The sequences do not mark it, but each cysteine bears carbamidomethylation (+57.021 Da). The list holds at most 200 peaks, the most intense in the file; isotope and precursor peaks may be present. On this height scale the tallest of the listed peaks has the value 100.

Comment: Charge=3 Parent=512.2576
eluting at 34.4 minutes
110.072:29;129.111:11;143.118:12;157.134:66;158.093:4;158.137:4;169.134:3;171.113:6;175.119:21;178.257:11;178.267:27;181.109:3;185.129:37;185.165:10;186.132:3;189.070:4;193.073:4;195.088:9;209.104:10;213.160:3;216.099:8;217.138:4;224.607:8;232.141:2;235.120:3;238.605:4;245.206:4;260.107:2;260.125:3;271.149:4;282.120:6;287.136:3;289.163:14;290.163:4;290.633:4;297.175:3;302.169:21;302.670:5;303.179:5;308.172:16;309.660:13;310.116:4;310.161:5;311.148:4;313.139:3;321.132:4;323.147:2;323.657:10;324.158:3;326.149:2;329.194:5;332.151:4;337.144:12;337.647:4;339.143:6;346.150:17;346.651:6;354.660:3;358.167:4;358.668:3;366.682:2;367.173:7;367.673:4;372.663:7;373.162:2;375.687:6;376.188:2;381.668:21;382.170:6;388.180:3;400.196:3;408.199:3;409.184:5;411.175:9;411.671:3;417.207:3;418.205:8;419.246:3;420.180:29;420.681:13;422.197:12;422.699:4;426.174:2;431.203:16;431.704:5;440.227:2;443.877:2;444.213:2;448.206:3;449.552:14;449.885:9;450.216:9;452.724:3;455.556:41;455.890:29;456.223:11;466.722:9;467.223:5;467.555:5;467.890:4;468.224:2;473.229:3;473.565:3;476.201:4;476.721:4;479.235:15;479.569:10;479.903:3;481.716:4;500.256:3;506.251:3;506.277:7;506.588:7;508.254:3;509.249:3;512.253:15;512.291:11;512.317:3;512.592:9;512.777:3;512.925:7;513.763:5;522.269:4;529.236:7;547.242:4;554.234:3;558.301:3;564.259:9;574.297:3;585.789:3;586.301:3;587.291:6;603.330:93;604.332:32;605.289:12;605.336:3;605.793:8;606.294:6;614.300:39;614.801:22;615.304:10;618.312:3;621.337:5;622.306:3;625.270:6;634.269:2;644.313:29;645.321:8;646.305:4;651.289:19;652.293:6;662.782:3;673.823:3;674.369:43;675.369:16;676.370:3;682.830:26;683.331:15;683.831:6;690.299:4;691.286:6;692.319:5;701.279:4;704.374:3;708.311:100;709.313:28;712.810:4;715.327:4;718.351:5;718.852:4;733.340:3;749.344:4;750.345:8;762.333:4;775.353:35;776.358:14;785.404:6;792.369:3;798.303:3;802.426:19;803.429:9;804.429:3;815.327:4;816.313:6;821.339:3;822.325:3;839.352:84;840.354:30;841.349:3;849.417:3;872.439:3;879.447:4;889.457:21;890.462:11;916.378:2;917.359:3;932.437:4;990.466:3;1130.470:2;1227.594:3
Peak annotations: y1 175.119, y3 419.246, y4 506.277, y5 603.330, y5^2 302.169, y6 674.369, y7 802.426, y8 889.457, y11^2 585.789, y12 1227.594, y12^2 614.300, y13^2 682.830, y13^3 455.556, y14^2 718.351, y14^3 479.235, b2 171.113, b3 308.172, b6 509.249, b7 646.305, b7^2 323.657, b8 733.340, b8^2 367.173, b9^2 431.203, b10 932.437, b10^2 466.722, y1-17 158.093, y5-17 586.301, y7-17 785.404, y8-17 872.439, y12-18^2 605.289, y13-18^2 673.823, b8-18 715.327, b8-18^2 358.167, b9-18^2 422.197, a2 143.118, a7 618.312, prec-18^3 506.251, int(GSH) 282.120, int(SQA) 287.136, int(AHGG) 323.147, int(HGGS) 339.143, imm. H 110.072, y5^2 iso1 302.670, b7^2 iso1 324.158, b8-18^2 iso1 358.668, b8^2 iso1 367.673, b9-18^2 iso1 422.699, b9^2 iso1 431.704, y13^3 iso1 455.890, y13^3 iso2 456.223, b10^2 iso1 467.223, y14^3 iso1 479.569, y14^3 iso2 479.903, y5 iso1 604.332, y5 iso2 605.336, y12-18^2 iso1 605.793, y12-18^2 iso2 606.294, y12^2 iso1 614.801, y12^2 iso2 615.304, y6 iso1 675.369, y6 iso2 676.370, y13^2 iso1 683.331, y13^2 iso2 683.831, y14^2 iso1 718.852, y7 iso1 803.429, y7 iso2 804.429, y8 iso1 890.462
First choice: VAHGGSHSQAPSLMR
Match probability: 99%
Modified residues: none
Calculated monoisotopic mass: 1533.7470 Da
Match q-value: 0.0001
From protein: Galactosyltransferase protein (pssJ, Q2K5A4)
Species: Rhizobium etli
Neutral mass: 1533.751 Da

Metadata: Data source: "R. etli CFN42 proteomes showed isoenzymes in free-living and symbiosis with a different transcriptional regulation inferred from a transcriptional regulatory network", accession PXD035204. The sample is from Rhizobium etli CFN 42. Sample conditions: strain: CFN42; material: free-living cells; setting: free-living culture; time: 6 h growth; medium: minimal medium with ammonium chloride and succinate. Cleaved with trypsin. Spectra were recorded on LTQ using HCD fragmentation.